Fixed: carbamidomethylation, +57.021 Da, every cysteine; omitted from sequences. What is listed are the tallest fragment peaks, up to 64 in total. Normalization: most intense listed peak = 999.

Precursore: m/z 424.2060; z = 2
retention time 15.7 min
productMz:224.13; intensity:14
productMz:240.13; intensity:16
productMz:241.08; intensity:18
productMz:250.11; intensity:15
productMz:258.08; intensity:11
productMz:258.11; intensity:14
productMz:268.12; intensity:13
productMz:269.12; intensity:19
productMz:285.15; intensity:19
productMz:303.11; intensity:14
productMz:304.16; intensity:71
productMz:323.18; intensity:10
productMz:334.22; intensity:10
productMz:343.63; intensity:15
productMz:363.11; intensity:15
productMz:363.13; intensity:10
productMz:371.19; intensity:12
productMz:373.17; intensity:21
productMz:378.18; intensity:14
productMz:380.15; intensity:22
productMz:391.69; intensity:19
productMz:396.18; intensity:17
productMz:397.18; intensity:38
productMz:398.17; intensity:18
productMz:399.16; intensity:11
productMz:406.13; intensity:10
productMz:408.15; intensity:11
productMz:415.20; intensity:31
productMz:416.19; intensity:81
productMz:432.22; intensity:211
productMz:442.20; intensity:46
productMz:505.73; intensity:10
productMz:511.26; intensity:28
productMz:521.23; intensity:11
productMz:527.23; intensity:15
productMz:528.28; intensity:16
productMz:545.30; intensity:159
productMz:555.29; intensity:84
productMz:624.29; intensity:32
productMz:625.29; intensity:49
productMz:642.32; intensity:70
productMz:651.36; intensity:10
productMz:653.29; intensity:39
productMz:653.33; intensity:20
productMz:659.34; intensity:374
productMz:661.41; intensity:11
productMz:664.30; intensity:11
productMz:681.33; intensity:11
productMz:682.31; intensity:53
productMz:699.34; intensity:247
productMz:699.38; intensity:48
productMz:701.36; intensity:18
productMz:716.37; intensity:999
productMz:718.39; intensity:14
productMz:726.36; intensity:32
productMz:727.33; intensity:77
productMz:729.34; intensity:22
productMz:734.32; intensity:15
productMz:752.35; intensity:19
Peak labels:
304.16 → y2
432.22 → y3
545.30 → y4
659.34 → y5
716.37 → y6
303.11 → b3
416.19 → b4
642.32 → y5-NH3
699.34 → y6-NH3
399.16 → b4-NH3
527.23 → b5-NH3
415.20 → precursor-H2O^2
258.11 → int QE
285.15 → int GNL
371.19 → int LQE
Call: MGNLQER, 0.99
Modifications: none
Formula: C33H58N12O12S
Backbone bonds with an ion: 5 of 6
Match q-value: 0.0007
From protein: ATP synthase subunit beta (atpD, Q9A2V9)
Location: 351-357

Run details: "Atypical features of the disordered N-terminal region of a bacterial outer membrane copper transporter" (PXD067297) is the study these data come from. The specimen is from Caulobacter vibrioides NA1000. Sample conditions: strain: NA1000; medium: PYE. Proteolytic enzyme: trypsin. MS instrument: timsTOF Pro.